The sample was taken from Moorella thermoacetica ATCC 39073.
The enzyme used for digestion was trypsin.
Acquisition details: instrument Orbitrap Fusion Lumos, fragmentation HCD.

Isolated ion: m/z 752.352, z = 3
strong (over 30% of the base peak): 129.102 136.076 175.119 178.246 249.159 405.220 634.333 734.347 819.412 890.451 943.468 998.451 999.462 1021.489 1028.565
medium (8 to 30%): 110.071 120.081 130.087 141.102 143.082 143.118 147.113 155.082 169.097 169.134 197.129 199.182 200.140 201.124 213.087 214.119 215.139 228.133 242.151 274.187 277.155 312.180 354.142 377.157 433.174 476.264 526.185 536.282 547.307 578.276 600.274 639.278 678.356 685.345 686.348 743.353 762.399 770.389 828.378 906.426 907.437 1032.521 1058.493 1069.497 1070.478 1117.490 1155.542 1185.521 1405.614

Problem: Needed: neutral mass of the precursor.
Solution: The value is 2254.034 Da, the product of (m/z − 1.00728) and 3.

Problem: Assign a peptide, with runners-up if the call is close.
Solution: AAAVDGDVEYGSVMAGQSAAMVR (prob. 99%)

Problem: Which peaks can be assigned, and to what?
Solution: 819.412 y8, 890.451 y9, 136.076 immonium Y, 175.119 y1, 1021.489 y10, 634.333 y6, 214.119 b3, 1117.490 b12-18, 828.378 b9, 476.264 y4, 547.307 y5, 762.399 y7, 242.151 AAV internal, 143.082 b2, 274.187 y2

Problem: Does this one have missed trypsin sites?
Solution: No missed sites.

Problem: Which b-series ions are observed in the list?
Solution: b2, b3 and b9.

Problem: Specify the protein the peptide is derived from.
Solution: Probable nitronate monooxygenase (Moth_0946, Q2RJX7), residues 263 to 285 (other genes whose proteins hold it: 1).

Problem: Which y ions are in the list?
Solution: y1, y2, y4, y5, y6, y7, y8, y9 and y10.